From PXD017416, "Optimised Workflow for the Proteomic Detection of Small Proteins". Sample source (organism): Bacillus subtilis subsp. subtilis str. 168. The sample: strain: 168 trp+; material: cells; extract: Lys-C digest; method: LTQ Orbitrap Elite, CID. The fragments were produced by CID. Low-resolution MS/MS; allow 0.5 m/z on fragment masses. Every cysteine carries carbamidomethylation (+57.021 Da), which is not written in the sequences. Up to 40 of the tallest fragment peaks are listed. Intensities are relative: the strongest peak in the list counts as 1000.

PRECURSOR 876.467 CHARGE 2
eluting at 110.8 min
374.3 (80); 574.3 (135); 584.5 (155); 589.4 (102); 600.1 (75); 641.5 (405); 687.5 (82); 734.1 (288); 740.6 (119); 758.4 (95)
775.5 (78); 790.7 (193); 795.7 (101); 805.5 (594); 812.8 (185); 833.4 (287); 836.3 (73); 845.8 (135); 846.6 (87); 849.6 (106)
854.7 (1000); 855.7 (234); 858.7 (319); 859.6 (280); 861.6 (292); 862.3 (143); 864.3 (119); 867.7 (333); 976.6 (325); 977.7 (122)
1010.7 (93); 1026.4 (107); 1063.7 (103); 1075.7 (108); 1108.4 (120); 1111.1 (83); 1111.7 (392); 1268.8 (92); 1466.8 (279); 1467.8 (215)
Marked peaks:
y(3): 374.3
y(5): 584.5
y(6): 641.5
y(7): 740.6
y(8): 854.7
y(10): 1010.7
y(12): 1268.8
y(16)^2+: 805.5
b(11): 1111.7
p-H2O^2+: 867.7
y(8) isotope: 855.7
Proposed sequence: (carb)-VGNGLEEGVNVGPIINK
Reliability: 85%
Alternatives: none close
Modifications: carbamylation on the N-terminus | Formula: C75H126N22O26 | Cleavages seen: 8 of 16 | From protein: Succinate-semialdehyde dehydrogenase [NADP(+)] (gabD, P94428) | Taxon: Bacillus subtilis